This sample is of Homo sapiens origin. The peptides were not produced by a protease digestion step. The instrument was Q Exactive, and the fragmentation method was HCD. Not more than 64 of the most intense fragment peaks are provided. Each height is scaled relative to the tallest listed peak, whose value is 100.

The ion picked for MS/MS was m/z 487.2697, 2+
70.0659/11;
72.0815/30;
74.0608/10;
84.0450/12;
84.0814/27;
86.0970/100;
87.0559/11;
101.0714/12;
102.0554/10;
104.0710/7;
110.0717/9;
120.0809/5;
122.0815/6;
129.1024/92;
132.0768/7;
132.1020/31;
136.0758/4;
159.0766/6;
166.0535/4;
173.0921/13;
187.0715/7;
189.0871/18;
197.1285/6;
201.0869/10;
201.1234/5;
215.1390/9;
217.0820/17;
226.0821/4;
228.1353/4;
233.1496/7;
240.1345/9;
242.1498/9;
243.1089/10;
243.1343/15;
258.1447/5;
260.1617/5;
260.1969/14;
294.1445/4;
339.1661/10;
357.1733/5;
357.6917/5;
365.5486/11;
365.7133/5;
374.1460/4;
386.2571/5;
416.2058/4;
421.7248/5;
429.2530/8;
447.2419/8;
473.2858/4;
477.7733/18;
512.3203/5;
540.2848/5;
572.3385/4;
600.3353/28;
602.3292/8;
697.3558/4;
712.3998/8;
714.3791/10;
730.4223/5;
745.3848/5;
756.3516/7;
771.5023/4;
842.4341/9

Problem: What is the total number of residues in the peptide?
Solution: It contains 9 residues.

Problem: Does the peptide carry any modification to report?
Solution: No modification to report.

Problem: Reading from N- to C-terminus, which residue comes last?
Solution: Leucine or isoleucine [L/I].

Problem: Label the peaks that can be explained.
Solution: 132.1020 y1 +I, 260.1617 y2 +Q, 258.1447 b2 +KE, 416.2058 b4 +SA, 600.3353 b6 +AI, 714.3791 b7 +N, 357.6917 b7++, 842.4341 b8 +Q, 421.7248 b8++, 242.1498 y2-H2O, 243.1343 y2-NH3, 357.1733 y3-NH3, 240.1345 b2-H2O, 697.3558 b7-NH3, 572.3385 a6, 84.0450 immonium E-H2O, 84.0814 immonium K-NH3, 86.0970 immonium L/I, 87.0559 immonium N, 101.0714 immonium Q, 102.0554 immonium E

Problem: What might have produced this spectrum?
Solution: KESAAINQI 99%

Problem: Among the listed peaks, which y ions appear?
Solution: y1 and y2.

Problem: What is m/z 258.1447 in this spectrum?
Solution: Peak at m/z 258.1447, assigned b2: the first 2 residues (KE), charge 1+.

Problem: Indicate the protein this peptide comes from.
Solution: Lymphoid enhancer-binding factor 1 (LEF1, Q9UJU2), residues 324 to 332 (shared; other genes: 3).

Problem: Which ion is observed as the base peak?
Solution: Ion: immonium L/I. m/z: 86.0970. Corresponds to the immonium ion of leucine or isoleucine.